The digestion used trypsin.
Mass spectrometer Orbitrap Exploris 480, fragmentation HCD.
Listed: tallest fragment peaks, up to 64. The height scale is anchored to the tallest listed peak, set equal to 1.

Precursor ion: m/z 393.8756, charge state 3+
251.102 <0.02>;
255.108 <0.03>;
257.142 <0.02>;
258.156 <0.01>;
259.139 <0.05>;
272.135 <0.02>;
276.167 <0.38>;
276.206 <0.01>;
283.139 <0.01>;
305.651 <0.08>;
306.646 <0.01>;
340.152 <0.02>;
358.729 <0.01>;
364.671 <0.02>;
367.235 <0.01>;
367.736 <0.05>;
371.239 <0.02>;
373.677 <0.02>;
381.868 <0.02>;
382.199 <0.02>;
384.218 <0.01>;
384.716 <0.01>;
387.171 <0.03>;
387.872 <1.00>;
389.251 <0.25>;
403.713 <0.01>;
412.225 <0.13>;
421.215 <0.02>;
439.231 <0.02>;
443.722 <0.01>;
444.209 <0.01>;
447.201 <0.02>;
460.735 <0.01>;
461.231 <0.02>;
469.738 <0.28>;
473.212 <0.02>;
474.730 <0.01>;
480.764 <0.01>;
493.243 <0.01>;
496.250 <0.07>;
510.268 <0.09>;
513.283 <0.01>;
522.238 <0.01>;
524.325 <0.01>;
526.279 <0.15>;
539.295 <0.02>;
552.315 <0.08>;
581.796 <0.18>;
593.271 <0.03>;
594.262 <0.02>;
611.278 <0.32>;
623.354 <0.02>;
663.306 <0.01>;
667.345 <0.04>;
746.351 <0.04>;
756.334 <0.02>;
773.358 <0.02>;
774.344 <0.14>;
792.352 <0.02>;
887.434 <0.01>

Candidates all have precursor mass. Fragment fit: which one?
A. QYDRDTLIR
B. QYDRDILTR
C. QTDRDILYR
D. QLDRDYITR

Answer: D (QLDRDYITR).

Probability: 0.99
Marked peaks:
* 387.872 = prec-H2O+++
* 276.167 = y2+
* 611.278 = b5-NH3+
* 469.738 = y7++
* 389.251 = y3+
* 526.279 = y8++
* 774.344 = b6-NH3+
* 412.225 = y6++
* 305.651 = b5-H2O++
* 552.315 = y4+
* 496.250 = b4-NH3+
* 259.139 = y2-NH3+
* 667.345 = y5+
* 272.135 = internal-DR
* 773.358 = b6-H2O+
* 340.152 = b3-NH3+
* 257.142 = b4++
* 371.239 = y3-H2O+
* 443.722 = b7-H2O++
* 460.735 = y7-H2O++
* 403.713 = y6-NH3++
* 513.283 = b4+
* 258.156 = y2-H2O+
* 887.434 = b7-NH3+